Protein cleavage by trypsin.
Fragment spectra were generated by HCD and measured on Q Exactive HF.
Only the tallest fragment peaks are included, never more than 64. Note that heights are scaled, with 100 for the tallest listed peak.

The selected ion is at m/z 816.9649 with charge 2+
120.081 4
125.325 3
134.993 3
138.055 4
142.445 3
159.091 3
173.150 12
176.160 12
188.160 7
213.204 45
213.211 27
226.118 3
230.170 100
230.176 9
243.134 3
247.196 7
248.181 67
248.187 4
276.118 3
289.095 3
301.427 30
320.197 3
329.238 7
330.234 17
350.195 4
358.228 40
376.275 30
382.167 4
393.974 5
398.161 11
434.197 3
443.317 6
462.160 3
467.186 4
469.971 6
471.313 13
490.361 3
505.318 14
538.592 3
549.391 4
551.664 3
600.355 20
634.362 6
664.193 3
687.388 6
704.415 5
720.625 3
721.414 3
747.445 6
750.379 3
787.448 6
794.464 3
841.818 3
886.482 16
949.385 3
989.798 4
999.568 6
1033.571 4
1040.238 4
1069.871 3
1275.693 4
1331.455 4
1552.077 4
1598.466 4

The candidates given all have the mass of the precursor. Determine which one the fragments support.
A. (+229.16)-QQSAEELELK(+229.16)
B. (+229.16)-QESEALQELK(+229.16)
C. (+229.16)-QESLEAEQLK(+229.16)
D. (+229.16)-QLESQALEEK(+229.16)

D, namely (+229.16)-QLESQALEEK(+229.16).

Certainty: 99%
Fragment annotation: intact tag (230.170); b1 (358.228); y1 (376.275); b3 (600.355); a1 (330.234); b6 (886.482); y2 (505.318); b2 (471.313); a2 (443.317); b7 (999.568); b4 (687.388); y4 (747.445); y3 (634.362); y7 (1033.571); y9 (1275.693)